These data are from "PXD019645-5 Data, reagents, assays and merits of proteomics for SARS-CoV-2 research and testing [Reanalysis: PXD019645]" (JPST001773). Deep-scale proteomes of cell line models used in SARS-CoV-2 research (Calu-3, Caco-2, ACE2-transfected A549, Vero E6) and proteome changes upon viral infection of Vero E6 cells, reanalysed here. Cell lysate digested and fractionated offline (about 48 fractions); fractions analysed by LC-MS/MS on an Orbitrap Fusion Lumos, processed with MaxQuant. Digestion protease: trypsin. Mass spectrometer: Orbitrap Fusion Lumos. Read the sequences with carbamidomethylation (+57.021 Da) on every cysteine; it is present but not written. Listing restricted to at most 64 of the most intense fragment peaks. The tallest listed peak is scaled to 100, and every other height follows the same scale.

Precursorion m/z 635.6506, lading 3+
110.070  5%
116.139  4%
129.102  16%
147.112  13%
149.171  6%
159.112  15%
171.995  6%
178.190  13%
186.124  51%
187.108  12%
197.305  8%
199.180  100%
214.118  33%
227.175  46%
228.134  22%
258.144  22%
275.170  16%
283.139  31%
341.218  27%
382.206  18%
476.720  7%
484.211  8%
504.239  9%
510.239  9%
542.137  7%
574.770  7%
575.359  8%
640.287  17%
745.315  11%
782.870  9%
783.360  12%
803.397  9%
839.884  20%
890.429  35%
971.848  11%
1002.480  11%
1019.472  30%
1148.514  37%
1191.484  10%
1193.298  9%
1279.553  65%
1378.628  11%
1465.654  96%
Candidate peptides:
- IVNISVMEESGNKNDQK	confident
Mods: none
Chemical formula: C78H133N23O30S
Precursor error: -0.5 ppm
Share of listed intensity explained: 57%
Bonds covered: 10 of 16
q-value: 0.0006
Precursor neutral mass: 1903.930 Da
Peak labels:
ion	m/z
y1-18	129.10
y1	147.11
internal SV-28	159.11
internal VN-28	186.12
internal SV	187.11
internal VN	214.12
internal NI	228.13
y2-17	258.14
y2	275.17
y4	504.24
y9^2	510.24
y11^2	640.29
y7	803.40
y8	890.43
y9	1019.47
y10	1148.51
y11	1279.55
y12	1378.63
y13	1465.65